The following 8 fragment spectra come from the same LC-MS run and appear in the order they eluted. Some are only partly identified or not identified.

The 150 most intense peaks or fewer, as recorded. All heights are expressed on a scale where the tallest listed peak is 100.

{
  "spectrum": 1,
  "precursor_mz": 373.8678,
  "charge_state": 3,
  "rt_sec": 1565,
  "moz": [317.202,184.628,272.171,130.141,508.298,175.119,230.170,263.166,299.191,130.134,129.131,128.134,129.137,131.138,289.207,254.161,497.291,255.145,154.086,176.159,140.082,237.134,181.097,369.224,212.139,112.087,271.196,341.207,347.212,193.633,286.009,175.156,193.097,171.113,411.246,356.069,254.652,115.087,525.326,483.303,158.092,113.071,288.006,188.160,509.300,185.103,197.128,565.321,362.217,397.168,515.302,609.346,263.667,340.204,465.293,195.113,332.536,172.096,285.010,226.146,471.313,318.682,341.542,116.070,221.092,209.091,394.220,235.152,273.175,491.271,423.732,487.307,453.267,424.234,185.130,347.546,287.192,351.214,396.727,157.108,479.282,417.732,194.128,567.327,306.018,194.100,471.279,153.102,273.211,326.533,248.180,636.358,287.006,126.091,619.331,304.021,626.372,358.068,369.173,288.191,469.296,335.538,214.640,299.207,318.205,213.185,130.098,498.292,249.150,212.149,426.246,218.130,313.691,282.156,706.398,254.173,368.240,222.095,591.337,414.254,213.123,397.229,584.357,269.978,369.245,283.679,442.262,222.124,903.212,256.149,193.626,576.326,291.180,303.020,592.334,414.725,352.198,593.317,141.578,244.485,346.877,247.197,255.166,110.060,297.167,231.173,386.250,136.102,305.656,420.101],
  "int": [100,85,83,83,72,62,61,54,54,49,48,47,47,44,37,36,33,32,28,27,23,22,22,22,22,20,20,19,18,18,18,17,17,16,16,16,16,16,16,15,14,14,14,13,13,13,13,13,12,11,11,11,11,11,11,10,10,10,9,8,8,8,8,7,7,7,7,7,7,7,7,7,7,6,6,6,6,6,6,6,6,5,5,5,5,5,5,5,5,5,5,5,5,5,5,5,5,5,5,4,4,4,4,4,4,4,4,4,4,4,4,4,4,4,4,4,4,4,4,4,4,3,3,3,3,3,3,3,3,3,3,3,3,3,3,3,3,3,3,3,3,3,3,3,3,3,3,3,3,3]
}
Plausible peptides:
1. (tmt)-S(ph)PTPRPR (confidence 99%)
Molecular formula: C42[13C]4H80N14[15N]O15P
Backbone bonds with an ion: 6 of 6
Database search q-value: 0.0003
Species: Homo sapiens
Measured neutral mass: 1118.582 Da
Residues the ladder does not order: none
Assignments: 272.171 -> y2 | 130.141 -> reporter | 508.298 -> y4-NH3 | 175.119 -> y1 | 230.170 -> intact tag | 263.166 -> y4^2 | 130.134 -> reporter | 129.131 -> reporter | 128.134 -> reporter | 129.137 -> reporter | 131.138 -> reporter | 254.161 -> y2-H2O | 497.291 -> b3-H3PO4 | 255.145 -> y2-NH3 | 112.087 -> immonium R-NH3 | 341.207 -> precursor-H3PO4^3 | 411.246 -> y3-NH3 | 254.652 -> y4-NH3^2 | 525.326 -> y4 | 158.092 -> y1-NH3 | 509.300 -> y4-NH3 13C | 362.217 -> y6^2 | 397.168 -> b1 | 609.346 -> y5-NH3 | 263.667 -> y4^2 13C | 341.542 -> precursor-H3PO4^3 13C | 273.175 -> y2 13C | 351.214 -> internal PRP | 157.108 -> y1-H2O | 626.372 -> y5 | 369.173 -> a1 | 214.640 -> y3^2 | 498.292 -> b3-H3PO4 13C | 313.691 -> y5^2 | 706.398 -> y6-NH3 | 256.149 -> y2-NH3 13C | 231.173 -> intact tag 13C

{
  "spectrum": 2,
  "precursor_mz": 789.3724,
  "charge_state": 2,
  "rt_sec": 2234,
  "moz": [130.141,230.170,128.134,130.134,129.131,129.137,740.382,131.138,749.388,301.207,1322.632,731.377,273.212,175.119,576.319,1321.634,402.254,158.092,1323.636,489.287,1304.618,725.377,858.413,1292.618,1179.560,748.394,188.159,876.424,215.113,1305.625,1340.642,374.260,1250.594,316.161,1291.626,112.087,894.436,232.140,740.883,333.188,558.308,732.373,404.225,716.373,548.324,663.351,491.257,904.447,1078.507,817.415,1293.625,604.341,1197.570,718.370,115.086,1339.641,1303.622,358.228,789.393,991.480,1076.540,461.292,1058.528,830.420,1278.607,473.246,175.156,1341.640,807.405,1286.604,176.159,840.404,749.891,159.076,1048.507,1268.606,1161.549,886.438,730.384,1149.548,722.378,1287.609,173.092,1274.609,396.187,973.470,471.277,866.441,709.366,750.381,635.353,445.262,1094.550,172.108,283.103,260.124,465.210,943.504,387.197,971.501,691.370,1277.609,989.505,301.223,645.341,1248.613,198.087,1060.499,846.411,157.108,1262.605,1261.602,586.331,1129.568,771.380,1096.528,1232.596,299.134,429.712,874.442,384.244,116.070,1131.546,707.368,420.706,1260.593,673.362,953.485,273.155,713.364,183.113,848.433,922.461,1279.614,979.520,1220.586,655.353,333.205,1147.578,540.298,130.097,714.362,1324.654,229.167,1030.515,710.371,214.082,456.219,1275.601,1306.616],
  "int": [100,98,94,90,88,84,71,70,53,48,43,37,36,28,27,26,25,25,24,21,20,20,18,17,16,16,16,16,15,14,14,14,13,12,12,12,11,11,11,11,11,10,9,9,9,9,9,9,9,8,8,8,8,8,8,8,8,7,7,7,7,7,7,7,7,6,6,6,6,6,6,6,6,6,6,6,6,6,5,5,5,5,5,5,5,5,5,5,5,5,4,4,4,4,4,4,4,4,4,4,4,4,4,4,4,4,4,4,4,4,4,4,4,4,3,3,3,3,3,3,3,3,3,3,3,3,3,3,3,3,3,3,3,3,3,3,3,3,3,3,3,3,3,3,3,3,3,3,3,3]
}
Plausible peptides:
1. (tmt)-ATSSSSGS(ph)LSATGR (confidence 55%)
2. (tmt)-ATSSSS(ph)GSLSATGR (confidence 30%)
3. (tmt)-ATSSSSGSLS(ph)ATGR (confidence 10%)
Localization is not certain.
Species: Homo sapiens
Measured neutral mass: 1576.730 Da
Assignments, assuming the first: 130.141 -> reporter | 230.170 -> intact tag | 128.134 -> reporter | 130.134 -> reporter | 129.131 -> reporter | 129.137 -> reporter | 740.382 -> precursor-H3PO4^2 | 131.138 -> reporter | 301.207 -> b1 | 273.212 -> a1 | 175.119 -> y1 | 576.319 -> b4 | 402.254 -> b2 | 158.092 -> y1-NH3 | 489.287 -> b3 | 1179.560 -> y13-H3PO4 | 876.424 -> b8-H3PO4 | 215.113 -> y2-NH3 | 374.260 -> a2 | 316.161 -> y3-NH3 | 112.087 -> immonium R-NH3 | 232.140 -> y2 | 740.883 -> precursor-H3PO4^2 13C | 333.188 -> y3 | 558.308 -> b4-H2O | 404.225 -> y4 | 548.324 -> a4 | 663.351 -> b5 | 491.257 -> y5 | 904.447 -> y10-H3PO4 | 1078.507 -> y12-H3PO4 | 817.415 -> y9-H3PO4 | 604.341 -> y6 | 991.480 -> y11-H3PO4 | 1076.540 -> b10-H3PO4 | 461.292 -> a3 | 473.246 -> y5-H2O | 807.405 -> b7 | 159.076 -> internal SA | 730.384 -> y8-H3PO4 | 173.092 -> internal AT | 471.277 -> b3-H2O | 750.381 -> b6 | 635.353 -> a5 | 260.124 -> internal SAT | 387.197 -> y4-NH3 | 989.505 -> b9-H3PO4 | 645.341 -> b5-H2O | 157.108 -> y1-H2O | 586.331 -> y6-H2O | 384.244 -> b2-H2O | 673.362 -> y7-H3PO4 | 1147.578 -> b11-H3PO4

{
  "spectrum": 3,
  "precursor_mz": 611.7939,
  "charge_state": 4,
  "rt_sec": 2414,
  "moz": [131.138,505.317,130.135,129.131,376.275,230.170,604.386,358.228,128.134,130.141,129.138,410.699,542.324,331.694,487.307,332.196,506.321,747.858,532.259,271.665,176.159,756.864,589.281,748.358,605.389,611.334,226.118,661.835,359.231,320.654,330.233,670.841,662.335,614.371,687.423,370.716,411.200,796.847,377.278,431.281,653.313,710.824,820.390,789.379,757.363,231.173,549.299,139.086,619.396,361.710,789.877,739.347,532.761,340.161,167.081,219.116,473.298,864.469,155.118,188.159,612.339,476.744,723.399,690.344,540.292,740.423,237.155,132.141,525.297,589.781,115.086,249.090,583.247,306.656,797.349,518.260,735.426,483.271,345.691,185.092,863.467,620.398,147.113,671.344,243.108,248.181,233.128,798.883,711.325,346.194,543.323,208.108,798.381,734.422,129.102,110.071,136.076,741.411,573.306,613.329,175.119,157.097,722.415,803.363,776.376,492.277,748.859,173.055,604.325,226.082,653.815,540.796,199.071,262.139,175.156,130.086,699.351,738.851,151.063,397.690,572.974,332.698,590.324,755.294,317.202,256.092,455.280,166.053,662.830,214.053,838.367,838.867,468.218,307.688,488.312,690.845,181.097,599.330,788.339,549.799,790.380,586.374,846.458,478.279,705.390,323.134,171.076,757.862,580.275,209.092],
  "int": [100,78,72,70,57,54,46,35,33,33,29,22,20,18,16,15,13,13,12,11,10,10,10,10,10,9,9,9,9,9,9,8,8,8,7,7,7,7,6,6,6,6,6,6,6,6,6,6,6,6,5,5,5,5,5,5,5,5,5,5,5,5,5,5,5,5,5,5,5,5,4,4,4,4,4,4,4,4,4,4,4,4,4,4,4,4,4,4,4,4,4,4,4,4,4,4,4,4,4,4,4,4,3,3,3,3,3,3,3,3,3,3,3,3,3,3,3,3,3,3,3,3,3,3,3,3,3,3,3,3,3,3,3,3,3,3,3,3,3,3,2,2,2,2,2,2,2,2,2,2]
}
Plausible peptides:
1. (tmt)-SRS(ph)PTPQNQDGDTM(ox)VEK(tmt) (confidence 98%)
Molecular formula: C91[13C]8H165N26[15N]2O39PS
Backbone bonds with an ion: 11 of 16
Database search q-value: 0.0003
Species: Homo sapiens
Measured neutral mass: 2443.146 Da
Residues the ladder does not order: P4-Q7, G11-D12, T13-M14
Assignments: 131.138 -> reporter | 505.317 -> y2 | 130.135 -> reporter | 129.131 -> reporter | 376.275 -> y1 | 230.170 -> intact tag | 604.386 -> y3 | 128.134 -> reporter | 130.141 -> reporter | 129.138 -> reporter | 410.699 -> b5-H2O^2 | 542.324 -> b3-H3PO4 | 487.307 -> y2-H2O | 506.321 -> y2 13C | 747.858 -> b12-H3PO4^2 | 532.259 -> b7^2 | 271.665 -> b3-H3PO4^2 | 589.281 -> b8^2 | 748.358 -> b12-H3PO4^2 13C | 605.389 -> y3 13C | 226.118 -> internal PQ | 661.835 -> b10-H3PO4^2 | 320.654 -> b3^2 | 662.335 -> b10-H3PO4^2 13C | 687.423 -> y4-CH4SO | 370.716 -> b5-H3PO4^2 | 411.200 -> b5-H2O^2 13C | 796.847 -> b12^2 | 377.278 -> y1 13C | 653.313 -> b9^2 | 710.824 -> b10^2 | 820.390 -> b5-H2O | 231.173 -> intact tag 13C | 532.761 -> b7^2 13C | 340.161 -> internal PQN | 473.298 -> b2 | 690.344 -> b11-H3PO4^2 | 540.292 -> b8-H3PO4^2 | 740.423 -> b5-H3PO4 | 237.155 -> b2^2 | 132.141 -> reporter 13C | 589.781 -> b8^2 13C | 249.090 -> internal TM(ox) | 583.247 -> internal PQNQD | 797.349 -> b12^2 13C | 483.271 -> b7-H3PO4^2 | 243.108 -> internal QN | 798.883 -> b13-H3PO4^2 13C | 711.325 -> b10^2 13C | 543.323 -> b3-H3PO4 13C | 798.381 -> b13-H3PO4^2 | 748.859 -> b12-H3PO4^2 13C2 | 173.055 -> internal DG | 604.325 -> b9-H3PO4^2 | 653.815 -> b9^2 13C | 540.796 -> b8-H3PO4^2 13C | 317.202 -> b1 | 838.367 -> b13-H2O^2 | 838.867 -> b13-H2O^2 13C | 468.218 -> internal PQNQ | 488.312 -> y2-H2O 13C | 690.845 -> b11-H3PO4^2 13C | 788.339 -> b12-NH3^2 | 586.374 -> y3-H2O | 580.275 -> b8-H2O^2

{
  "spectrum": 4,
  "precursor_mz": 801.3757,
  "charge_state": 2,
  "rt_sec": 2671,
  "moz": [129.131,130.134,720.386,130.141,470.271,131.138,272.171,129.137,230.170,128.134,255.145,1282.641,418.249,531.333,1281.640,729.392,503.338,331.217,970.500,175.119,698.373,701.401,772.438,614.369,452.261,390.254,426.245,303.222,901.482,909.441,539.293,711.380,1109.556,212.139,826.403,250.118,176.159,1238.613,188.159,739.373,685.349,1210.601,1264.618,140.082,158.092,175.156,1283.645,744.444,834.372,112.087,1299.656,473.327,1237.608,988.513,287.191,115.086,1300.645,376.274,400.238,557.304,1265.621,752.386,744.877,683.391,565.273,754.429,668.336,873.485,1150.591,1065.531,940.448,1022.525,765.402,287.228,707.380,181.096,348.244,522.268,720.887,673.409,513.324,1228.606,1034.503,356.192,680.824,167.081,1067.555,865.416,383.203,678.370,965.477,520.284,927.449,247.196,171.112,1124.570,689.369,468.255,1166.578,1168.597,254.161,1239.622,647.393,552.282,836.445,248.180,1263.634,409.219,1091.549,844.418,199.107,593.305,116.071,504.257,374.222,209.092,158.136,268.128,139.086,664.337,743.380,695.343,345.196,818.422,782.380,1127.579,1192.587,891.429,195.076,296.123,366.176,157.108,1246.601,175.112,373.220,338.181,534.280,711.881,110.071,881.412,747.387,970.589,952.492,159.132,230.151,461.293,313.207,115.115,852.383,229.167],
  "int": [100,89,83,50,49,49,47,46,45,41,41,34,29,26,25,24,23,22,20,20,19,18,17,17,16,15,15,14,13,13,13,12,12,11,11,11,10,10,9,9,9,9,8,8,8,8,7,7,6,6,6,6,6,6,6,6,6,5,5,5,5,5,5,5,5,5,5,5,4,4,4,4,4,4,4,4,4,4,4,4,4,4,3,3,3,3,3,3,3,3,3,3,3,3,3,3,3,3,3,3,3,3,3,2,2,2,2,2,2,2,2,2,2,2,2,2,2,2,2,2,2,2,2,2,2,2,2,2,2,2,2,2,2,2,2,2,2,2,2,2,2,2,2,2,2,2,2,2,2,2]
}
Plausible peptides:
1. (tmt)-TSLM(ox)SAES(ph)PTPR (confidence 98%)
Molecular formula: C60[13C]4H110N16[15N]O26PS
Backbone bonds with an ion: 11 of 11
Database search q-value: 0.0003
Species: Homo sapiens
Measured neutral mass: 1600.737 Da
Residues the ladder does not order: none
Assignments: 129.131 -> reporter | 130.134 -> reporter | 130.141 -> reporter | 470.271 -> y4 | 131.138 -> reporter | 272.171 -> y2 | 129.137 -> reporter | 230.170 -> intact tag | 128.134 -> reporter | 255.145 -> y2-NH3 | 418.249 -> b2 | 531.333 -> b3 | 503.338 -> a3 | 331.217 -> b1 | 175.119 -> y1 | 701.401 -> b5-CH4SO | 772.438 -> b6-CH4SO | 614.369 -> b4-CH4SO | 452.261 -> y4-H2O | 390.254 -> a2 | 303.222 -> a1 | 901.482 -> b7-CH4SO | 539.293 -> y5-H3PO4 | 826.403 -> y8-H3PO4 | 739.373 -> y7-H3PO4 | 158.092 -> y1-NH3 | 112.087 -> immonium R-NH3 | 400.238 -> b2-H2O | 752.386 -> precursor-H3PO4^2 | 668.336 -> y6-H3PO4 | 765.402 -> b5 | 513.324 -> b3-H2O | 1034.503 -> b8-H3PO4 | 356.192 -> y3-NH3 | 678.370 -> b4 | 965.477 -> b7 | 254.161 -> y2-H2O | 836.445 -> b6 | 818.422 -> b6-H2O | 157.108 -> y1-H2O | 373.220 -> y3 | 747.387 -> b5-H2O

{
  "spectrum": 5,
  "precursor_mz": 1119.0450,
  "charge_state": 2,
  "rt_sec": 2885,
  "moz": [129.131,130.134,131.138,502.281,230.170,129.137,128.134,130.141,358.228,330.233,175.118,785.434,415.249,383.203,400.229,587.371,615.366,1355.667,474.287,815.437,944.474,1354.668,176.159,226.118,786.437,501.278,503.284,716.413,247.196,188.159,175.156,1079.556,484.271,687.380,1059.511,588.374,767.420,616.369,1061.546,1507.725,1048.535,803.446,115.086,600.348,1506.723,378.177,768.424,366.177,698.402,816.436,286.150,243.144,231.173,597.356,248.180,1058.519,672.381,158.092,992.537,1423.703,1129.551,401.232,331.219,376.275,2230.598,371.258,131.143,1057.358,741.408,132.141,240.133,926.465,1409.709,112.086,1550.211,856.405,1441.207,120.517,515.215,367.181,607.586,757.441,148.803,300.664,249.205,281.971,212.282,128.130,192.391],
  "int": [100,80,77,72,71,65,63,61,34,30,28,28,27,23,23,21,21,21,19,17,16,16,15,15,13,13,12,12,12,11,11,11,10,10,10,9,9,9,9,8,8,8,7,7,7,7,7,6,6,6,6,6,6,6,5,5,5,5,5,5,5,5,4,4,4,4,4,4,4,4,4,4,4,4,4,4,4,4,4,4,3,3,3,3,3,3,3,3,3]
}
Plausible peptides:
1. (tmt)-QGSITS(ph)PQANEQSVTPQR (confidence 99%)
Molecular formula: C86[13C]4H151N27[15N]O36P
Backbone bonds with an ion: 15 of 17
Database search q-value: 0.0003
Species: Homo sapiens
Measured neutral mass: 2236.075 Da
Residues the ladder does not order: P7-Q8, P16-Q17
Assignments: 129.131 -> reporter | 130.134 -> reporter | 131.138 -> reporter | 502.281 -> b3 | 230.170 -> intact tag | 129.137 -> reporter | 128.134 -> reporter | 130.141 -> reporter | 358.228 -> b1 | 330.233 -> a1 | 175.118 -> y1 | 785.434 -> b6-H3PO4 | 415.249 -> b2 | 383.203 -> y3-NH3 | 400.229 -> y3 | 587.371 -> a4 | 615.366 -> b4 | 1355.667 -> y12 13C | 474.287 -> a3 | 815.437 -> y7 | 944.474 -> y8 | 1354.668 -> y12 | 226.118 -> internal PQ | 786.437 -> b6-H3PO4 13C | 501.278 -> y4 | 503.284 -> b3 13C | 716.413 -> b5 | 484.271 -> b3-H2O | 687.380 -> y6 | 588.374 -> a4 13C | 616.369 -> b4 13C | 600.348 -> y5 | 698.402 -> b5-H2O | 816.436 -> y7 13C | 286.150 -> y2-NH3 | 231.173 -> intact tag 13C | 597.356 -> b4-H2O | 1058.519 -> y9 | 158.092 -> y1-NH3 | 1129.551 -> y10 | 401.232 -> y3 13C | 131.143 -> reporter | 132.141 -> reporter 13C | 926.465 -> y8-H2O | 112.086 -> immonium R-NH3 | 128.130 -> reporter

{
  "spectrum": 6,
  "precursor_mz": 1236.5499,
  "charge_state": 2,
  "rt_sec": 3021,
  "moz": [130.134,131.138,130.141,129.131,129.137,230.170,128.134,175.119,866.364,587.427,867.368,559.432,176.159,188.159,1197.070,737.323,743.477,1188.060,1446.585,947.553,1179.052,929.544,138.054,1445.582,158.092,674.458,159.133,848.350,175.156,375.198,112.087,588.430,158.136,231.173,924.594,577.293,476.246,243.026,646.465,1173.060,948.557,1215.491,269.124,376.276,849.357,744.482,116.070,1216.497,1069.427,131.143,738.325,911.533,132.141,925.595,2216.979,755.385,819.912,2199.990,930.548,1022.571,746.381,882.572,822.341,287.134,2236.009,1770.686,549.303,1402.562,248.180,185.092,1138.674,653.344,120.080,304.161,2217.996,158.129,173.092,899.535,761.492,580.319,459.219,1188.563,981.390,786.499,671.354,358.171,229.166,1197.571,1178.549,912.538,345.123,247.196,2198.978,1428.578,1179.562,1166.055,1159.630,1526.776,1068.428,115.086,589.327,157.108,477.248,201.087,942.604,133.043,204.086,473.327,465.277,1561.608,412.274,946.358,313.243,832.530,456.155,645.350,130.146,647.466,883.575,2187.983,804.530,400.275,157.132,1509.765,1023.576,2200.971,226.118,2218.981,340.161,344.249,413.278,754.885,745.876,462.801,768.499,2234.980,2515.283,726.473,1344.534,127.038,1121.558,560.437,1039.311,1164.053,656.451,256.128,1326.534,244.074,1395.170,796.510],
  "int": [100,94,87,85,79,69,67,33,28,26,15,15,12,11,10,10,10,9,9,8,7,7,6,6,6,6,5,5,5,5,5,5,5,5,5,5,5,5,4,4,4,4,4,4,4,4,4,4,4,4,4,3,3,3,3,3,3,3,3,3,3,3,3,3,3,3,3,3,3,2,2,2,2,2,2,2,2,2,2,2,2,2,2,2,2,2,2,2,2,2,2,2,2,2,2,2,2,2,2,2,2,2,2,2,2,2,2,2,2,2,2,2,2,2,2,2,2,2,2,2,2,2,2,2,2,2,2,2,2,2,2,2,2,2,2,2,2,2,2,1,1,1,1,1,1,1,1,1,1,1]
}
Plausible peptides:
1. (tmt)-K(tmt)SSADT(ph)EFSDEC(cam)TTAER (confidence 60%)
2. (tmt)-K(tmt)SS(ph)ADTEFSDEC(cam)TTAER (confidence 40%)
Localization is not certain.
Species: Homo sapiens
Measured neutral mass: 2471.085 Da
Assignments, assuming the first: 130.134 -> reporter | 131.138 -> reporter | 130.141 -> reporter | 129.131 -> reporter | 129.137 -> reporter | 230.170 -> intact tag | 128.134 -> reporter | 175.119 -> y1 | 866.364 -> y7 | 587.427 -> b1 | 867.368 -> y7 13C | 559.432 -> a1 | 737.323 -> y6 | 743.477 -> b3-H2O | 947.553 -> b5 | 929.544 -> b5-H2O | 158.092 -> y1-NH3 | 674.458 -> b2 | 848.350 -> y7-H2O | 375.198 -> y3 | 112.087 -> immonium R-NH3 | 588.430 -> b1 13C | 231.173 -> intact tag 13C | 577.293 -> y5 | 476.246 -> y4 | 646.465 -> a2 | 948.557 -> b5 13C | 1215.491 -> y10 | 849.357 -> y7-H2O 13C | 744.482 -> b3-H2O 13C | 1216.497 -> y10 13C | 131.143 -> reporter | 738.325 -> y6 13C | 132.141 -> reporter 13C | 930.548 -> b5-H2O 13C | 287.134 -> y2-NH3 | 120.080 -> immonium F | 304.161 -> y2 | 761.492 -> b3 | 459.219 -> y4-NH3 | 981.390 -> y8 | 358.171 -> y3-NH3 | 1159.630 -> b7-H3PO4 | 1068.428 -> y9 | 157.108 -> y1-H2O | 477.248 -> y4 13C | 133.043 -> immonium C(cam) | 832.530 -> b4 | 130.146 -> reporter | 647.466 -> a2 13C | 804.530 -> a4 | 754.885 -> b10-H3PO4^2 | 1344.534 -> y11 | 560.437 -> a1 13C | 656.451 -> b2-H2O | 1326.534 -> y11-H2O

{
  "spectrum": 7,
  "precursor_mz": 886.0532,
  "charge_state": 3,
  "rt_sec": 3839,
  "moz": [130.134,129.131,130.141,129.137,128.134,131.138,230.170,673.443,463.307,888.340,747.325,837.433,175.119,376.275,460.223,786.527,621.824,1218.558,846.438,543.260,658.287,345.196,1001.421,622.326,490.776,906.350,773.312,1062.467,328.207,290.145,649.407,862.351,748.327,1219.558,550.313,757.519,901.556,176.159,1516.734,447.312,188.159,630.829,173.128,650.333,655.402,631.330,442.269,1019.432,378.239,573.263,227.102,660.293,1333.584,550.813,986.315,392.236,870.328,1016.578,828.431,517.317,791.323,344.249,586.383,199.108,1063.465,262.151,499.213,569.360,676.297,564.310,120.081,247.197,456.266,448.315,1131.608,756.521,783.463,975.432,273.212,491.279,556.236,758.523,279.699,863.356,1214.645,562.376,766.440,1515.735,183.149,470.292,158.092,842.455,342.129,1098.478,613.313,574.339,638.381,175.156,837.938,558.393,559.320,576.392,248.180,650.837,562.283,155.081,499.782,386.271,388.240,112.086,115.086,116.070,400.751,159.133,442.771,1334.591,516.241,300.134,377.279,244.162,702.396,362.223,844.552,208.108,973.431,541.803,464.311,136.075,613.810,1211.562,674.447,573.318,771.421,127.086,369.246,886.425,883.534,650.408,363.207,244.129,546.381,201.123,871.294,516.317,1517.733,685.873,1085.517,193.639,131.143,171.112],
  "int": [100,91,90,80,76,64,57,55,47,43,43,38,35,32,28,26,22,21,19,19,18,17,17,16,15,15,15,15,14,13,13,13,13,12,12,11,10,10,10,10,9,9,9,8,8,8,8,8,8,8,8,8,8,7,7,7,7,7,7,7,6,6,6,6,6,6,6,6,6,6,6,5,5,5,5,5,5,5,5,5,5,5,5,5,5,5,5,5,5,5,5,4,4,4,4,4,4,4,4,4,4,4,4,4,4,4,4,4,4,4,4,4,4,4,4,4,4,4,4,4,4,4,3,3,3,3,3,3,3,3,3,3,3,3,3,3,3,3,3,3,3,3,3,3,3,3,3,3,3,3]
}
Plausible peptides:
1. (tmt)-RTVS(ph)QQS(ph)FDGVSLDSSGPEDR (confidence 98%)
Molecular formula: C100[13C]4H169N30[15N]O46P2
Backbone bonds with an ion: 14 of 20
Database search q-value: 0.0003
Species: Homo sapiens
Measured neutral mass: 2655.138 Da
Residues the ladder does not order: S4-F8, G10-V11, P18-E19
Assignments: 130.134 -> reporter | 129.131 -> reporter | 130.141 -> reporter | 129.137 -> reporter | 128.134 -> reporter | 131.138 -> reporter | 230.170 -> intact tag | 747.325 -> y7 | 175.119 -> y1 | 1218.558 -> y12 | 658.287 -> y13-H2O^2 | 1062.467 -> y10 | 328.207 -> b4-H3PO4^2 | 290.145 -> y2 | 862.351 -> y8 | 748.327 -> y7 13C | 1219.558 -> y12 13C | 655.402 -> b4-H3PO4 | 573.263 -> y5 | 660.293 -> y6 | 1333.584 -> y13 | 392.236 -> b5-H3PO4^2 | 586.383 -> b3 | 1063.465 -> y10 13C | 499.213 -> y4-NH3 | 569.360 -> b3-NH3 | 120.081 -> immonium F | 456.266 -> b6-H3PO4^2 | 783.463 -> b5-H3PO4 | 975.432 -> y9 | 556.236 -> y5-NH3 | 863.356 -> y8 13C | 470.292 -> b2-NH3 | 158.092 -> y1-NH3 | 342.129 -> internal PED | 558.393 -> a3 | 386.271 -> b1 | 112.086 -> immonium R-NH3 | 1334.591 -> y13 13C | 516.241 -> y4 | 244.162 -> b2^2 | 244.129 -> internal GVS | 193.639 -> b1^2 | 131.143 -> reporter

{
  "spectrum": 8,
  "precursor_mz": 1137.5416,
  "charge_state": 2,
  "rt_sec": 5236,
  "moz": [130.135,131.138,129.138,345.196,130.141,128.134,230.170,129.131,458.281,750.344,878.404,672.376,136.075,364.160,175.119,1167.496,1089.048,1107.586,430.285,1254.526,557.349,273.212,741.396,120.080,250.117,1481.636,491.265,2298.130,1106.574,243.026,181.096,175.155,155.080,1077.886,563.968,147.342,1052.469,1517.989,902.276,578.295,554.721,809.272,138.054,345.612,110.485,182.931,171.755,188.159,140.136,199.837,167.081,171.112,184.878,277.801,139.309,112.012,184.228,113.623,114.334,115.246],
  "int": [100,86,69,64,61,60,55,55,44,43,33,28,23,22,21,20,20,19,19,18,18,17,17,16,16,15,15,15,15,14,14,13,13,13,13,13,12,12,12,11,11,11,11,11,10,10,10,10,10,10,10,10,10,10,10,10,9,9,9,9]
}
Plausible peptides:
1. (tmt)-DLVDS(ph)VDDAEGLYVAVER (confidence 90%)
Molecular formula: C92[13C]4H154N22[15N]O38P
Backbone bonds with an ion: 6 of 17
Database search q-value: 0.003
Species: Homo sapiens
Measured neutral mass: 2273.069 Da
Residues the ladder does not order: S5-D8, A9-E17
Assignments: 130.135 -> reporter | 131.138 -> reporter | 129.138 -> reporter | 345.196 -> b1 | 130.141 -> reporter | 128.134 -> reporter | 230.170 -> intact tag | 129.131 -> reporter | 458.281 -> b2 | 672.376 -> b4 | 136.075 -> immonium Y | 175.119 -> y1 | 1107.586 -> y10 13C | 430.285 -> a2 | 557.349 -> b3 | 741.396 -> b5-H3PO4 | 1106.574 -> y10

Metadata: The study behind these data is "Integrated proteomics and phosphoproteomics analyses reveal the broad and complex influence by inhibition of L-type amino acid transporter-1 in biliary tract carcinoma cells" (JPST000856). The sample material stems from Homo sapiens. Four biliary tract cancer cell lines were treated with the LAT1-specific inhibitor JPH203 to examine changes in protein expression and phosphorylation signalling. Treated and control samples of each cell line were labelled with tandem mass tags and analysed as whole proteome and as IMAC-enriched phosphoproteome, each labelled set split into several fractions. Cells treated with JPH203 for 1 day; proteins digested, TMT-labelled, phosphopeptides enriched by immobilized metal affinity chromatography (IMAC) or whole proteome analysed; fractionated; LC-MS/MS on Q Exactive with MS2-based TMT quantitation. The sample: strain: KKU-100; material: biliary tract cancer cells; extract: IMAC phosphopeptide enrichment. Proteins were digested with trypsin. Instrument of acquisition: Q Exactive.